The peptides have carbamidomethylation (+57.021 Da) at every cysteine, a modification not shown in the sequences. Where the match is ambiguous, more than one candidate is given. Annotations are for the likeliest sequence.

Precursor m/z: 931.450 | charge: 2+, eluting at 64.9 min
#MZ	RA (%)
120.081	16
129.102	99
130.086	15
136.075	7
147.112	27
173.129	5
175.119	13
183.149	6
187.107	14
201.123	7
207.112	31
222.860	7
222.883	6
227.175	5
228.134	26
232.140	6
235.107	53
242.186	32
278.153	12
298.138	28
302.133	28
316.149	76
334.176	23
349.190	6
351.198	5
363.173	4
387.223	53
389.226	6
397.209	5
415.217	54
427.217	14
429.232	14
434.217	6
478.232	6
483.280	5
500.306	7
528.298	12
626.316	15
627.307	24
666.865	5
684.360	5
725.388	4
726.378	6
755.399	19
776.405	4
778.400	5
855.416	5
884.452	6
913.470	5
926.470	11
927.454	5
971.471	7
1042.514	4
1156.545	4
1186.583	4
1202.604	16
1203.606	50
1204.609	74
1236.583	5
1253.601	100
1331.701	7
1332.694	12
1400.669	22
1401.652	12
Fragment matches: y1 +R = 175.12; y2 +G = 232.14; y4 +AM = 434.22; y6 +HL = 684.36; y7 +A = 755.40; y9 +SE = 971.47; y10 +A = 1042.51; y11 +N = 1156.55; y12 +P = 1253.60; y12^2 = 627.31; y13 +F = 1400.67; b2 +SF = 235.11; b3 +V = 334.18; y12-17 = 1236.58; a2 = 207.11; immonium F = 120.08
Suggested sequence: SFVQFPNASEAHLAMGR 0.99
Mods: none; Formula: C82H124N24O24S; Backbone bonds with an ion: 12 of 16; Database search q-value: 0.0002; From protein: Double-stranded RNA-specific editase 1 (Adarb1, Q91ZS8); Protein's organism: Mus musculus; Neutral mass: 1860.885 Da; Stretches of unproven order: S1-F2, S9-E10, H12-L13, A14-M15

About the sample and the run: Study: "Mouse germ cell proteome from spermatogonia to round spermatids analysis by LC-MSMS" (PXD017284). The origin of the sample is Mus musculus. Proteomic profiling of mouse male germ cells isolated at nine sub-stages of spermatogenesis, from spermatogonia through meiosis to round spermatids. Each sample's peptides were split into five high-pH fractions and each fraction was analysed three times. Conditions of this sample: material: male germ cells; fraction: fraction 4. Digestion protease: trypsin. Instrument: Q Exactive HF (fragmentation by HCD).